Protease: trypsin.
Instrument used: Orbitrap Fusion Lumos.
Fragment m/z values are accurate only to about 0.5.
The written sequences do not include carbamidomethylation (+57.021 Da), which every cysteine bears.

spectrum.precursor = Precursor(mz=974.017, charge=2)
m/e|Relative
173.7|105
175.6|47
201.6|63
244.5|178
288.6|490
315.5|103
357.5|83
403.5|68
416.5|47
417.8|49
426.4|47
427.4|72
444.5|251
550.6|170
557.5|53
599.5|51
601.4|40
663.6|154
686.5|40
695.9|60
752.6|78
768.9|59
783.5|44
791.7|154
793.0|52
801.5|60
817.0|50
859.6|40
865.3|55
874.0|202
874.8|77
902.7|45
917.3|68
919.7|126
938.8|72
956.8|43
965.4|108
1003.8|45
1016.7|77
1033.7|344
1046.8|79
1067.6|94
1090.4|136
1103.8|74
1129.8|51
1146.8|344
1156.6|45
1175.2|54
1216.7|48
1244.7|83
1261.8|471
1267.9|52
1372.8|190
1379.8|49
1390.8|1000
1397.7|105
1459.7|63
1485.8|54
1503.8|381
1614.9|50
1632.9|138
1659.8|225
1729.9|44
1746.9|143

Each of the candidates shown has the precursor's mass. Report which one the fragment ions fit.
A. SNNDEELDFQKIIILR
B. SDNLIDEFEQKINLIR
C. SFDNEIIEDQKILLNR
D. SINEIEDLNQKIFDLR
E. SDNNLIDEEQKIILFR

It's D: SINEIEDLNQKIFDLR. Counting the matched b and y ions gives 5 for A, 3 for B, 1 for C, 27 for D and 4 for E.

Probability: 99%
Peak assignments: 288.6 -> y2 | 315.5 -> b3 | 403.5 -> y3 | 416.5 -> a4 | 426.4 -> b4-18 | 427.4 -> b4-17 | 444.5 -> b4 | 550.6 -> y4 | 557.5 -> b5 | 663.6 -> y5 | 686.5 -> b6 | 695.9 -> y11(2+) | 752.6 -> y12(2+) | 783.5 -> b7-18 | 791.7 -> y6 | 801.5 -> b7 | 817.0 -> y13(2+) | 874.0 -> y14(2+) | 902.7 -> y7-17 | 919.7 -> y7 | 965.4 -> parent-18(2+) | 1016.7 -> y8-17 | 1033.7 -> y8 | 1129.8 -> y9-17 | 1146.8 -> y9 | 1156.6 -> b10 | 1244.7 -> y10-17 | 1261.8 -> y10 | 1267.9 -> b11-17 | 1372.8 -> y11-18 | 1379.8 -> b12-18 | 1390.8 -> y11 | 1397.7 -> b12 | 1485.8 -> y12-18 | 1503.8 -> y12 | 1614.9 -> y13-18 | 1632.9 -> y13 | 1659.8 -> b14 | 1729.9 -> y14-17 | 1746.9 -> y14